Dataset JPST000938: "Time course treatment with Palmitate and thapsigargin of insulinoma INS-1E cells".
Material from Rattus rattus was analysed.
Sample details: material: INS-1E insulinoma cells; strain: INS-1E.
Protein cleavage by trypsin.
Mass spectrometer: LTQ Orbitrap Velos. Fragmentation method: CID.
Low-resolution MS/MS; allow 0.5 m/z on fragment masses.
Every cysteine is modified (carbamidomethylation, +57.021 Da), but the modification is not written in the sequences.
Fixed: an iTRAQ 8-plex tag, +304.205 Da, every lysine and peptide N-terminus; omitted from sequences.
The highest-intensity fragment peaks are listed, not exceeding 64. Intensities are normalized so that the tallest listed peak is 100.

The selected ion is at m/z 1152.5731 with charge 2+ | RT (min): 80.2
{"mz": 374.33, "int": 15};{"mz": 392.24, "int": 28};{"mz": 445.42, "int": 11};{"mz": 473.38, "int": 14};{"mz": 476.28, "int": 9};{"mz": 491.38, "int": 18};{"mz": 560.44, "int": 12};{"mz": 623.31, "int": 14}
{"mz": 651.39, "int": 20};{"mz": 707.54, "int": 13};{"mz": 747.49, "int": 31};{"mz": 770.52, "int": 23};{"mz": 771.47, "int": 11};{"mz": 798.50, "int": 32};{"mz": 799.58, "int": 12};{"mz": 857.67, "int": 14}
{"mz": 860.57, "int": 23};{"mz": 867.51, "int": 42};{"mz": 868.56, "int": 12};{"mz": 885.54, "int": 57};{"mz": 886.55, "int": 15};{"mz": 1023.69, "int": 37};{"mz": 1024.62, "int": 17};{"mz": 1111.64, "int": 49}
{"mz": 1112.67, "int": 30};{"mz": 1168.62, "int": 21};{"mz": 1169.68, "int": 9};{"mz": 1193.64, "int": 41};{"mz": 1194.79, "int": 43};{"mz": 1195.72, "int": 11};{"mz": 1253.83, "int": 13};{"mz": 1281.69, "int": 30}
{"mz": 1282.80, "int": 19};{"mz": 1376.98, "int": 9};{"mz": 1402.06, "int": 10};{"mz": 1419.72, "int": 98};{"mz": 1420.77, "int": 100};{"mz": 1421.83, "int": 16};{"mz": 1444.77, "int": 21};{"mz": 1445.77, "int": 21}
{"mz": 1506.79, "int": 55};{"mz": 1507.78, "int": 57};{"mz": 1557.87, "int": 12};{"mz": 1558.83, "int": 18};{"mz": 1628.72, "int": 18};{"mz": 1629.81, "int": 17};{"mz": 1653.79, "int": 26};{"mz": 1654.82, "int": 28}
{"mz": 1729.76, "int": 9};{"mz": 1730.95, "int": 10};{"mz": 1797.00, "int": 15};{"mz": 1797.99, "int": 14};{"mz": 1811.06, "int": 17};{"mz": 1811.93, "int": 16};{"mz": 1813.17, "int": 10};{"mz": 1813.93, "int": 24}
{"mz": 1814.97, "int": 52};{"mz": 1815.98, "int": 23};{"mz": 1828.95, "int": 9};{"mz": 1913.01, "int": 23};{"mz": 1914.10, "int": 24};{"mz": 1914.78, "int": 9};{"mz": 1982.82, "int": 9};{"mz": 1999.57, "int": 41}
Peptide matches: {"SVCFSPEGLYLATVADDR": 0.99}
Mods: only the fixed ones | Theoretical neutral mass: 2303.1411 Da | Order taken from the database: P6-E7, A12-V14, A15-R18
Identified fragments: 392.24 [b1] | 473.38 [b2-H2O] | 476.28 [y4] | 491.38 [b2] | 623.31 [a3] | 651.39 [b3] | 747.49 [y7] | 770.52 [a4] | 798.50 [b4] | 799.58 [b4 13C] | 860.57 [y8] | 867.51 [b5-H2O] | 868.56 [b5-H2O 13C] | 885.54 [b5] | 886.55 [b5 13C] | 1023.69 [y9] | 1024.62 [y9 13C] | 1111.64 [b7] | 1112.67 [b7 13C] | 1168.62 [b8] | 1169.68 [b8 13C] | 1193.64 [y11] | 1281.69 [b9] | 1282.80 [b9 13C] | 1419.72 [y13] | 1420.77 [y13 13C] | 1444.77 [b10] | 1445.77 [b10 13C] | 1506.79 [y14] | 1507.78 [y14 13C] | 1557.87 [b11] | 1653.79 [y15] | 1654.82 [y15 13C] | 1797.00 [y16-NH3] | 1797.99 [y16-NH3 13C] | 1811.06 [b14-H2O] | 1811.93 [b14-H2O 13C] | 1813.93 [y16] | 1828.95 [b14] | 1913.01 [y17] | 1914.10 [y17 13C]